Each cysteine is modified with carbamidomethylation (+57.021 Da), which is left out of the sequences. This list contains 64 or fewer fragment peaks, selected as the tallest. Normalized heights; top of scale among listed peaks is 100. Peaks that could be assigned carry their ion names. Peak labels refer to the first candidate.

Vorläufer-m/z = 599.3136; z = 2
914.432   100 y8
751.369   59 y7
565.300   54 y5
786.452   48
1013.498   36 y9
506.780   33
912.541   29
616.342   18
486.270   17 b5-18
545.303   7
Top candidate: ALVYGEPTYGK, 90%
Mods: none | Formula: C56H84N12O17 | Mass error: +4.1 ppm | Share of listed intensity explained: 66% | Cleavages seen: 4 of 10 | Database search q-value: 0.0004 | Observed mass: 1196.613 Da

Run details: Species: Arabidopsis thaliana. Sample details: strain: Col-0; time: 2.5 weeks growth; medium: soil, 16 hour photoperiod. Protease used: trypsin. Data were collected on Q Exactive.